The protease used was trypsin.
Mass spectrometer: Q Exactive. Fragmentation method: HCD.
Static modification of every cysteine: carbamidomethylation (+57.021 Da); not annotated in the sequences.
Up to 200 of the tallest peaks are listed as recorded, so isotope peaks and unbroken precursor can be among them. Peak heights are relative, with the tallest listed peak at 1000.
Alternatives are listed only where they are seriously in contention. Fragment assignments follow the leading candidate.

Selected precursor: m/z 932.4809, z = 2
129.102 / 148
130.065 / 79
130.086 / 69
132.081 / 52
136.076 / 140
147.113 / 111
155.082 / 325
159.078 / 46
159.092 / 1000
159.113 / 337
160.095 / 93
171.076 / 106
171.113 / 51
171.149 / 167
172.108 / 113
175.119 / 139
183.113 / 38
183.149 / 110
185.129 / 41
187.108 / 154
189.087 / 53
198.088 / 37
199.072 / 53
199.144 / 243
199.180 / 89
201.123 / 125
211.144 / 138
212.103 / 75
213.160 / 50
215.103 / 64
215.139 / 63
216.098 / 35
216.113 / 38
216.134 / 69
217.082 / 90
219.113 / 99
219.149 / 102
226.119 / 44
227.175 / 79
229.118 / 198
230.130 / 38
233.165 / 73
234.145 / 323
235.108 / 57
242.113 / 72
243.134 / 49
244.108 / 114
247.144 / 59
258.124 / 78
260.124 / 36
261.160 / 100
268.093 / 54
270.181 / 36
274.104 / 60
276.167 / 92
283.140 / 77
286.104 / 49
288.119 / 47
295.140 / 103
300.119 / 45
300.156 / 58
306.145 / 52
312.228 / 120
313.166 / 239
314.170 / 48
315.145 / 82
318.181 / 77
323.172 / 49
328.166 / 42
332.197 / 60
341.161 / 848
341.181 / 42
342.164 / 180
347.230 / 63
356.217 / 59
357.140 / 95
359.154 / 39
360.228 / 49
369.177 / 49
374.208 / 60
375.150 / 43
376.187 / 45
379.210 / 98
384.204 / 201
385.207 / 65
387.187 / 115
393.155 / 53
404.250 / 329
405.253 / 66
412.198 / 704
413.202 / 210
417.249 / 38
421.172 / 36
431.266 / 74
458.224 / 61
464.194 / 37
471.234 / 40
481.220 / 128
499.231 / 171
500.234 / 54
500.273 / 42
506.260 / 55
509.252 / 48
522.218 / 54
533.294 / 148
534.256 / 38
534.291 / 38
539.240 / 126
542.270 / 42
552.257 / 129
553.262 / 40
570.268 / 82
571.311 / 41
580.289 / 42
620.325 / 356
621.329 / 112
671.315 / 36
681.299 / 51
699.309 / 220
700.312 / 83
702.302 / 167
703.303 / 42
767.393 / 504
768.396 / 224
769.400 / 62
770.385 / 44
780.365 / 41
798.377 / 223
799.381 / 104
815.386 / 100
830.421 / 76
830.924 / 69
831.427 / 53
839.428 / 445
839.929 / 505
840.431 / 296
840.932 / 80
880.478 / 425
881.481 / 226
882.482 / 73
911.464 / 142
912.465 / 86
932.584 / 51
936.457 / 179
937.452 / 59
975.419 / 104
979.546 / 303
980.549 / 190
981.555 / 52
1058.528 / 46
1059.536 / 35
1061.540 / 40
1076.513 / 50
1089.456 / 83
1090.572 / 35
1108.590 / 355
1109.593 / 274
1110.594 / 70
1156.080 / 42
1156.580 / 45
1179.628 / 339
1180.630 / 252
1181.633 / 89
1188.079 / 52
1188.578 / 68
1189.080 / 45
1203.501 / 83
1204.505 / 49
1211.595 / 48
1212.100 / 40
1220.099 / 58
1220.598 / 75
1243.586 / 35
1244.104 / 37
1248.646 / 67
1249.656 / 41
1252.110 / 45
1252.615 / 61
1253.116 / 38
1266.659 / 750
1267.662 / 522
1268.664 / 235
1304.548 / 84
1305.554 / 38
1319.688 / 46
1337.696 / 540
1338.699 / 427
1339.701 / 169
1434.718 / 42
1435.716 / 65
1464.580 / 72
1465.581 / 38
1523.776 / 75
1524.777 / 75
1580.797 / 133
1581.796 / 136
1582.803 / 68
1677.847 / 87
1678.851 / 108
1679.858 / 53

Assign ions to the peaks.
147.113 -> y1 | 234.145 -> y2 | 347.230 -> y3 | 404.250 -> y4 | 533.294 -> y5 | 620.325 -> y6 | 767.393 -> y7 | 880.478 -> y8 | 979.546 -> y9 | 1108.590 -> y10 | 1179.628 -> y11 | 1266.659 -> y12 | 1337.696 -> y13 | 1523.776 -> y14 | 1580.797 -> y15 | 1677.847 -> y16 | 839.428 -> y16²⁺ | 187.108 -> b2 | 341.181 -> b4 | 129.102 -> y1-H2O | 130.086 -> y1-NH3 | 216.134 -> y2-H2O | 1090.572 -> y10-H2O | 1248.646 -> y12-H2O | 1319.688 -> y13-H2O | 830.421 -> y16-H2O²⁺ | 323.172 -> b4-H2O | 509.252 -> b5-H2O | 580.289 -> b6-H2O | 159.113 -> a2 | 155.082 -> internal PG | 159.078 -> internal AS | 171.113 -> internal GL | 183.113 -> internal LS-H2O | 189.087 -> internal SE-CO | 199.072 -> internal SE-H2O | 201.123 -> internal LS | 213.160 -> internal VI | 216.113 -> internal GW-CO | 217.082 -> internal SE | 229.118 -> internal EV | 230.130 -> internal WA-CO | 233.165 -> internal IF-CO | 235.108 -> internal FS | 244.108 -> internal GW | 258.124 -> internal WA | 261.160 -> internal IF | 274.104 -> internal SEG | 288.119 -> internal SAE | 300.156 -> internal AEV | 315.145 -> internal GWA | 341.161 -> internal PGW | 359.154 -> internal ASAE | 360.228 -> internal VIF | 387.187 -> internal SAEV | 412.198 -> internal PGWA | 421.172 -> internal FSEG | 499.231 -> internal PGWAS | 570.268 -> internal PGWASA | 159.092 -> imm. W | 160.095 -> imm. W M+1 | 342.164 -> internal PGW M+1 | 405.253 -> y4 M+1 | 413.202 -> internal PGWA M+1 | 500.234 -> internal PGWAS M+1 | 621.329 -> y6 M+1 | 768.396 -> y7 M+1 | 769.400 -> y7 M+2 | 830.924 -> y16-H2O²⁺ M+1 | 831.427 -> y16-H2O²⁺ M+2 | 839.929 -> y16²⁺ M+1 | 840.431 -> y16²⁺ M+2 | 840.932 -> y16²⁺ M+3 | 881.481 -> y8 M+1 | 882.482 -> y8 M+2 | 980.549 -> y9 M+1 | 981.555 -> y9 M+2 | 1109.593 -> y10 M+1 | 1110.594 -> y10 M+2 | 1180.630 -> y11 M+1 | 1181.633 -> y11 M+2 | 1249.656 -> y12-H2O M+1 | 1267.662 -> y12 M+1 | 1268.664 -> y12 M+2 | 1338.699 -> y13 M+1 | 1339.701 -> y13 M+2 | 1524.777 -> y14 M+1 | 1581.796 -> y15 M+1 | 1582.803 -> y15 M+2 | 1678.851 -> y16 M+1 | 1679.858 -> y16 M+2

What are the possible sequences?
SVPGWASAEVIFSEGLSK, probability 99%